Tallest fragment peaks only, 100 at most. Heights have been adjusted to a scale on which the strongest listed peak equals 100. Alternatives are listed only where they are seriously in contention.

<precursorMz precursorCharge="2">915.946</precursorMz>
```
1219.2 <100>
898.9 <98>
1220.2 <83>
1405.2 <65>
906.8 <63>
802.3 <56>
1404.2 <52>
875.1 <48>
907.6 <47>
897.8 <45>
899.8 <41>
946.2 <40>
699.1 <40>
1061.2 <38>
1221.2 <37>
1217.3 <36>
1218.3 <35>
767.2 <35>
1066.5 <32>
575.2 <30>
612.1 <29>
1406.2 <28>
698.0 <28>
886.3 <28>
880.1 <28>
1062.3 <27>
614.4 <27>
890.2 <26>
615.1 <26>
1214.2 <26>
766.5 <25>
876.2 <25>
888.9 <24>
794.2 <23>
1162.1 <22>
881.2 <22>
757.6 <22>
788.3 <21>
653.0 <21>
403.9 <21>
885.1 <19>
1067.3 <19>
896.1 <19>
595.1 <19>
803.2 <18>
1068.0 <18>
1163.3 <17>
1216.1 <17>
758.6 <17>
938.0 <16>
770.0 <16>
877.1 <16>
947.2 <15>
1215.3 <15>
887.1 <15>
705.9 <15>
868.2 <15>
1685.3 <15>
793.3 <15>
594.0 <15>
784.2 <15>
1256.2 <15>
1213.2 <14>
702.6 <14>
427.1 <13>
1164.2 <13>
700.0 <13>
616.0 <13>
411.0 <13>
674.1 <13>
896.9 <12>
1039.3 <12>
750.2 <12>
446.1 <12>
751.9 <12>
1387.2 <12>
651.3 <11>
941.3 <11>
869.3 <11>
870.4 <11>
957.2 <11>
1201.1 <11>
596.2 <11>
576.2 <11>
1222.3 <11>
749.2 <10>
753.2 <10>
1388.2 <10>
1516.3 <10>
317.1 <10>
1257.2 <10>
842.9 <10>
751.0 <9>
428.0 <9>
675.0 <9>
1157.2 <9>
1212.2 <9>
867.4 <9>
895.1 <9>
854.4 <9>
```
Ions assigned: {"y3": 317.1, "y4": 446.1, "y5": 575.2, "y6": 674.1, "y7": 788.3, "y8": 875.1, "y9": 946.2, "y10": 1061.2, "y11": 1162.1, "y12": 1219.2, "y14": 1404.2, "y14++": 702.6, "y15++": 767.2, "y16++": 802.3, "b5": 427.1, "b7": 612.1, "b9": 770.0, "b10": 885.1, "b13": 1157.2, "b14": 1256.2, "b7-H2O": 594.0, "b7-NH3": 595.1, "b10-NH3": 868.2, "precursor-H2O++": 906.8, "y5 isotope": 576.2, "y8 isotope": 876.2, "y9 isotope": 947.2, "y10 isotope": 1062.3, "y11 isotope": 1163.3, "y12 isotope": 1220.2, "b14 isotope": 1257.2}
Peptide candidates: {"GGLAQGQGTDASNVEEAVK": "99%"}
Mods: none
Share of listed intensity explained: 39%
Cleavages seen: 13 of 18
Precursor neutral mass: 1829.877 Da
Order not shown by the fragments: G1-L3, G6-Q7, A17-K19

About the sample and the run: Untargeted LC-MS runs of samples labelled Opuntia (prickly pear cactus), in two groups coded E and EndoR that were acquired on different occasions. The enzyme used for digestion was trypsin. Fragmentation: CID. MS2 resolution: low (0.5 m/z tolerance).